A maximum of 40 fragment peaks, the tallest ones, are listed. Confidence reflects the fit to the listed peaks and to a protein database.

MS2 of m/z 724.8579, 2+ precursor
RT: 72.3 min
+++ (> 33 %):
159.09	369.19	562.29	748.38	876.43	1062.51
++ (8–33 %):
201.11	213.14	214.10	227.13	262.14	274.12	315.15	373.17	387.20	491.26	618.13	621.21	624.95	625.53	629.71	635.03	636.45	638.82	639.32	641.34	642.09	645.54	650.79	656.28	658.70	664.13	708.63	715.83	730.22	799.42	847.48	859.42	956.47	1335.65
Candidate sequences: {"LSWWQWATQSR": "99%"}
PTMs: none
Molecular formula: C68H93N19O17
Theoretical neutral mass: 1447.6997 Da
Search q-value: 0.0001
Protein match: Chorein N-terminal domain-containing protein (TGME49_291180, S8F0C5)
Protein positions: 519-529
Protein's organism: Toxoplasma gondii
Observed mass: 1447.701 Da
Residues whose order the peaks leave open: L1-W3, T8-R11
Annotated peaks: y4 (491.26), y5 (562.29), y6 (748.38), y7 (876.43), y8 (1062.51), b3 (387.20), b3-H2O (369.19), SW internal (274.12), WQ internal (315.15), WW internal (373.17), immonium W (159.09)

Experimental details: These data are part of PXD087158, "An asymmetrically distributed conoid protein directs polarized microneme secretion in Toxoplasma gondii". The biological source of the sample is Toxoplasma gondii ME49. Sample details: extract: streptavidin enrichment of biotinylated proteins, in-gel tryptic digest. The digest was prepared with trypsin.